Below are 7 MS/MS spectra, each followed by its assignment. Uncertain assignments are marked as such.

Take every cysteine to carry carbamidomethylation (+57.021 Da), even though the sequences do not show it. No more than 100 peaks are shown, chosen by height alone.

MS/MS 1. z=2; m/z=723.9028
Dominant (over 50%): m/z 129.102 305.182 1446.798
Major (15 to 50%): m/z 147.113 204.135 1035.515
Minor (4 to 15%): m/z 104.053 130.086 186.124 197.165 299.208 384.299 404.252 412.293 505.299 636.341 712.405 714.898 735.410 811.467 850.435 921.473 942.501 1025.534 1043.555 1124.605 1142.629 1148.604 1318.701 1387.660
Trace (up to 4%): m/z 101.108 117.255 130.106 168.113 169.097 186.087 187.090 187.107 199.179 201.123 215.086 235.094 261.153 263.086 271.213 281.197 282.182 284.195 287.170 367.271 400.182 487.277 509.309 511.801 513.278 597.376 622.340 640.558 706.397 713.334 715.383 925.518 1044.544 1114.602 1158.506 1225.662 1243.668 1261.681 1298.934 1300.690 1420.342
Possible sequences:
1) KGLLNADVMTVTGK	99%
Labelled peaks: 147.113 is y1 | 204.135 is y2 | 305.182 is y3 | 404.252 is y4 | 505.299 is y5 | 636.341 is y6 | 735.410 is y7 | 850.435 is y8 | 921.473 is y9 | 1035.515 is y10 | 1148.604 is y11 | 1261.681 is y12 | 1318.701 is y13 | 186.124 is b2 | 299.208 is b3 | 412.293 is b4 | 597.376 is b6 | 712.405 is b7 | 811.467 is b8 | 942.501 is b9 | 1043.555 is b10 | 1142.629 is b11 | 1243.668 is b12 | 622.340 is b12^2 | 1300.690 is b13 | 129.102 is y1-H2O | 130.086 is y1-NH3 | 187.107 is y2-NH3 | 287.170 is y3-H2O | 168.113 is b2-H2O | 169.097 is b2-NH3 | 281.197 is b3-H2O | 282.182 is b3-NH3 | 509.309 is b5-NH3 | 1025.534 is b10-H2O | 513.278 is b10-H2O^2 | 1124.605 is b11-H2O | 1225.662 is b12-H2O | 101.108 is a1 | 271.213 is a3 | 384.299 is a4 | 714.898 is parent-H2O^2 | 715.383 is parent-NH3^2 | 1446.798 is parent | 186.087 is internal-NA | 201.123 is internal-TV | 284.195 is internal-GLL | 400.182 is internal-NADV | 104.053 is M immonium | 130.106 is y1-H2O+i

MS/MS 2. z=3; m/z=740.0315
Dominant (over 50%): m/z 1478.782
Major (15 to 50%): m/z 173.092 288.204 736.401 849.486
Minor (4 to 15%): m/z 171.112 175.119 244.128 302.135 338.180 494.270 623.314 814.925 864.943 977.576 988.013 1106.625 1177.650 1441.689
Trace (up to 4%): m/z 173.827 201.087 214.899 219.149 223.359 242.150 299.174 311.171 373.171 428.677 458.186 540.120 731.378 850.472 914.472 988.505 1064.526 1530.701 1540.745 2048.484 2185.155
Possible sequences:
1) AVANESNAHFISISGPEIM(ox)SK	90%
Labelled peaks: 494.270 is y4 | 623.314 is y5 | 1064.526 is y10 | 731.378 is y13^2 | 171.112 is b2 | 242.150 is b3 | 1441.689 is b14 | 814.925 is y15-H2O^2 | 338.180 is b4-H2O

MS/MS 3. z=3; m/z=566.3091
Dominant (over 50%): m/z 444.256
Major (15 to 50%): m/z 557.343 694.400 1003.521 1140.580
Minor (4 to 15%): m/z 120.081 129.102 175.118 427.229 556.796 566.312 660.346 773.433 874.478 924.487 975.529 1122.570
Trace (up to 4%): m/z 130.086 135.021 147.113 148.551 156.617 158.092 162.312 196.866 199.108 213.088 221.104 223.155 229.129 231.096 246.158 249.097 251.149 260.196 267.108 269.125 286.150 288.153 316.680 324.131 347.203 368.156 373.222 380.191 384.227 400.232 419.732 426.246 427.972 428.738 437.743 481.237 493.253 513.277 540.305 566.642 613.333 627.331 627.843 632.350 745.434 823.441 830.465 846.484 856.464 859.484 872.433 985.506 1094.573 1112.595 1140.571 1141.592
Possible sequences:
1) ERLNFLTEHIPTAR	99%
Labelled peaks: 175.118 is y1 | 246.158 is y2 | 347.203 is y3 | 444.256 is y4 | 557.343 is y5 | 694.400 is y6 | 823.441 is y7 | 924.487 is y8 | 286.150 is b2 | 513.277 is b4 | 660.346 is b5 | 773.433 is b6 | 874.478 is b7 | 437.743 is b7^2 | 1003.521 is b8 | 1140.580 is b9 | 627.331 is b10^2 | 158.092 is y1-NH3 | 229.129 is y2-NH3 | 426.246 is y4-H2O | 427.229 is y4-NH3 | 269.125 is b2-NH3 | 856.464 is b7-H2O | 428.738 is b7-H2O^2 | 985.506 is b8-H2O | 493.253 is b8-H2O^2 | 1122.570 is b9-H2O | 632.350 is a5 | 745.434 is a6 | 846.484 is a7 | 975.529 is a8 | 566.312 is parent^3 | 199.108 is internal-PT | 213.088 is internal-TE-H2O | 223.155 is internal-HI-CO | 231.096 is internal-TE | 249.097 is internal-EH-H2O | 251.149 is internal-HI | 267.108 is internal-EH | 368.156 is internal-TEH | 380.191 is internal-EHI | 481.237 is internal-LTEH | 120.081 is F immonium | 566.642 is parent^3+i | 1141.592 is b9+i

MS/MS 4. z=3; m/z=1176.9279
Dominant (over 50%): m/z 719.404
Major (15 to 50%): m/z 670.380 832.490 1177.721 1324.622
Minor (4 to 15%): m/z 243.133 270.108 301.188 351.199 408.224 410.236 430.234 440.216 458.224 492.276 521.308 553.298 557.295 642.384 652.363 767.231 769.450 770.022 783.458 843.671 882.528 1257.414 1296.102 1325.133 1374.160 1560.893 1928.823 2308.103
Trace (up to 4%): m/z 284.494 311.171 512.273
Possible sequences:
1) IESAGLVLVGPDAPSSASDYCLGSNHVLPTLGFGK	90%
Labelled peaks: 351.199 is y3 | 408.224 is y4 | 521.308 is y5 | 719.404 is y7 | 832.490 is y8 | 243.133 is b2 | 458.224 is b5 | 670.380 is b7 | 783.458 is b8 | 882.528 is b9 | 440.216 is b5-H2O | 553.298 is b6-H2O | 652.363 is b7-H2O | 642.384 is a7 | 270.108 is internal-GPD

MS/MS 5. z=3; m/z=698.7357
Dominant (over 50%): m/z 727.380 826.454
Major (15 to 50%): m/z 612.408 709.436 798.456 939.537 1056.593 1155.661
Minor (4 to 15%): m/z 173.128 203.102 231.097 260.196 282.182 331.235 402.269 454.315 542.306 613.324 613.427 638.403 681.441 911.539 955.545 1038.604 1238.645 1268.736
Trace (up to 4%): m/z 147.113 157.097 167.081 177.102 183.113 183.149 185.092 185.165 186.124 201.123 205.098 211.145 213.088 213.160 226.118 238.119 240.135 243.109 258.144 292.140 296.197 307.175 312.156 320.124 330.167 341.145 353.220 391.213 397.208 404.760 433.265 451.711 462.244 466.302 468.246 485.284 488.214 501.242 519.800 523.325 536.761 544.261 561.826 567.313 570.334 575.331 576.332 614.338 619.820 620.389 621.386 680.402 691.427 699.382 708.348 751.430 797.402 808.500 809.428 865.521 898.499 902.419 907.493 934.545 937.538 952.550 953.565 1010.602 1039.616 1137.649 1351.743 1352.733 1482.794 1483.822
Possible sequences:
1) RASGLGANVIVTEVDPIAALK	99%
Labelled peaks: 147.113 is y1 | 260.196 is y2 | 331.235 is y3 | 402.269 is y4 | 612.408 is y6 | 955.545 is y9 | 1056.593 is y10 | 1155.661 is y11 | 1268.736 is y12 | 485.284 is b5 | 542.306 is b6 | 307.175 is b7^2 | 727.380 is b8 | 826.454 is b9 | 939.537 is b10 | 1038.604 is b11 | 519.800 is b11^2 | 570.334 is b12^2 | 1482.794 is b15 | 808.500 is y8-H2O | 937.538 is y9-H2O | 1137.649 is y11-H2O | 809.428 is b9-NH3 | 798.456 is a9 | 911.539 is a10 | 173.128 is internal-VT-CO | 183.113 is internal-VT-H2O | 183.149 is internal-PI-CO | 185.092 is internal-DP-CO | 185.165 is internal-VI-CO | 201.123 is internal-VT | 203.102 is internal-TE-CO | 211.145 is internal-PI | 213.088 is internal-DP | 213.160 is internal-VI | 231.097 is internal-TE | 240.135 is internal-SGL-H2O | 243.109 is internal-GAN | 258.144 is internal-SGL | 282.182 is internal-PIA | 312.156 is internal-VDP | 330.167 is internal-VTE | 353.220 is internal-PIAA | 397.208 is internal-DPIA | 466.302 is internal-PIAAL | 1039.616 is b11+i

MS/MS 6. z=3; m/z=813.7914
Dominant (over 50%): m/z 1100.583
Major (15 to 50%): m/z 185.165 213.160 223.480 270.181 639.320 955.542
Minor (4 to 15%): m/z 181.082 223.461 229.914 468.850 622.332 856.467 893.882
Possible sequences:
1) LVGIISASDVIAVTPDLVDVVSEK	60%
Labelled peaks: 1100.583 is y10 | 213.160 is b2 | 270.181 is b3 | 955.542 is b10 | 185.165 is a2

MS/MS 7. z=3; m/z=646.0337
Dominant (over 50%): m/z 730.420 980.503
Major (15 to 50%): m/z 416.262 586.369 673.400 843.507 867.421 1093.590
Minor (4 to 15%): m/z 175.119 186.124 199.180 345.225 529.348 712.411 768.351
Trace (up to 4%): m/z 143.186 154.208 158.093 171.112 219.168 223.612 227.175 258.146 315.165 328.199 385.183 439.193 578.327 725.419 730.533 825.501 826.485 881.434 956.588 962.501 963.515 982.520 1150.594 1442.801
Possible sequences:
1) VDTISHDVLIIGSGLAGLR	99%
Labelled peaks: 175.119 is y1 | 345.225 is y3 | 416.262 is y4 | 529.348 is y5 | 586.369 is y6 | 673.400 is y7 | 730.420 is y8 | 843.507 is y9 | 956.588 is y10 | 768.351 is b7 | 867.421 is b8 | 980.503 is b9 | 1093.590 is b10 | 158.093 is y1-NH3 | 328.199 is y3-NH3 | 712.411 is y8-H2O | 825.501 is y9-H2O | 826.485 is y9-NH3 | 962.501 is b9-H2O | 171.112 is internal-IG | 199.180 is internal-LI-CO | 227.175 is internal-LI | 258.146 is internal-IGS | 315.165 is internal-IGSG | 439.193 is internal-SHDV

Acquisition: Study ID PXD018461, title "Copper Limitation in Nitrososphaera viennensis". The sample was prepared from Nitrososphaera viennensis EN76. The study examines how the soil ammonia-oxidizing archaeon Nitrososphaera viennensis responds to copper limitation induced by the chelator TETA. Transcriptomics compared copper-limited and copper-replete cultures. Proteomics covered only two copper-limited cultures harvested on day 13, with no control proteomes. The sample was digested using trypsin. Acquired on Q Exactive Plus. Where isotope peaks gave a fragment's charge, it was converted to its singly charged m/z.